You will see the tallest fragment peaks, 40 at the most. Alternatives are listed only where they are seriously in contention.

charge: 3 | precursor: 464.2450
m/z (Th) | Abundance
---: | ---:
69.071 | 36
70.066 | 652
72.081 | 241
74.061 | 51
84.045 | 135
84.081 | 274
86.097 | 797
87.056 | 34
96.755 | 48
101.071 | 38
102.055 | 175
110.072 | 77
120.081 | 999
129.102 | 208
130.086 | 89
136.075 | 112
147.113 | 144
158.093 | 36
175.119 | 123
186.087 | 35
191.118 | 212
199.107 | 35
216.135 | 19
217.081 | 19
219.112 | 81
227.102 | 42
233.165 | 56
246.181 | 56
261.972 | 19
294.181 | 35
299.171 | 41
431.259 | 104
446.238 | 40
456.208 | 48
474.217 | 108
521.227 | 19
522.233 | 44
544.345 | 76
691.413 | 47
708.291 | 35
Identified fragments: {"70.066": "immonium P", "72.081": "immonium V", "74.061": "y1++", "84.045": "immonium E-H2O", "84.081": "immonium K-NH3", "86.097": "immonium L/I", "87.056": "immonium N", "102.055": "immonium E", "120.081": "immonium F", "129.102": "y1-H2O", "130.086": "y1-NH3", "147.113": "y1", "158.093": "int. NA-CO", "186.087": "int. NA", "199.107": "b2-NH3", "216.135": "b2", "217.081": "int. SE", "227.102": "int. EP", "246.181": "y2", "299.171": "int. INA", "431.259": "y4", "446.238": "int. FINA", "456.208": "b4-H2O", "474.217": "b4", "544.345": "y5", "691.413": "y6"}
First choice: KSEEPEFINAVK
Certainty: 0.99
PTMs: none
Chemical formula: C62H99N15O21
Monoisotopic mass: 1389.7140 Da
Matched intensity: 83%
Bonds covered: 7 of 11
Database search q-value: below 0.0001
From protein: FERM domain-containing protein (TRIADDRAFT_19795, B3RHY4)
Order taken from the database: K1-S2, P5-E6, N9-A10

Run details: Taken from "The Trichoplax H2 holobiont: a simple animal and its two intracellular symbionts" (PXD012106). Organism(s): Trichoplax sp. H2. Conditions of this sample: material: whole animals. Enzymatic digestion was performed using trypsin. Spectra were recorded on Q Exactive using HCD fragmentation.